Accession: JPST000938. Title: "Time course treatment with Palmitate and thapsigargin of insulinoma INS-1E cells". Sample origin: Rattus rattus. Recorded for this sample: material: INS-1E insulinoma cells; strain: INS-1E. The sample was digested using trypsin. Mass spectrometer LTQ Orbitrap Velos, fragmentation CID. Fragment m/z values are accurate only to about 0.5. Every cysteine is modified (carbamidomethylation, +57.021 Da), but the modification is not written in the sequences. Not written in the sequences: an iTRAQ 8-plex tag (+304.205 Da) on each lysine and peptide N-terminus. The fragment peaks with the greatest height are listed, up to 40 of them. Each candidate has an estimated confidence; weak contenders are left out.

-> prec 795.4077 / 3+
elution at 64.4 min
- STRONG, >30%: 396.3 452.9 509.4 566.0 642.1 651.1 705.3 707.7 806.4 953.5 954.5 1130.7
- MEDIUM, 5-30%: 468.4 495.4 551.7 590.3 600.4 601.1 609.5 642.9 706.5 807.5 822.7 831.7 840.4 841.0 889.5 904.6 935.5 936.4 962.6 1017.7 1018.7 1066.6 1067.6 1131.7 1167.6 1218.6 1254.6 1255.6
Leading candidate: YGHELLISTLM(ox)TN(deam)GADTAR
Certainty: probable
PTMs: oxidation on M11 and deamidation on N13
Chemical formula: C95[13C]7H166N27[15N]O35S
Calculated monoisotopic mass: 2383.1996 Da
Precursor mass error: +0.7 ppm
Matched intensity: 75%
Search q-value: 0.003
Marked peaks: y6 (590.3) | y7 (705.3) | y8 (806.4) | y9 (953.5) | y10 (1066.6) | y11 (1167.6) | y12 (1254.6) | b1 (468.4) | b4^2 (396.3) | b5 (904.6) | b5^2 (452.9) | b6 (1017.7) | b6^2 (509.4) | b7 (1130.7) | b7^2 (566.0) | b8^2 (609.5) | b12^2 (840.4) | b9-H2O^2 (651.1) | b10-H2O^2 (707.7) | b12-H2O^2 (831.7) | y7 isotope (706.5) | y8 isotope (807.5) | y9 isotope (954.5) | b6 isotope (1018.7) | y10 isotope (1067.6) | b7 isotope (1131.7) | y12 isotope (1255.6)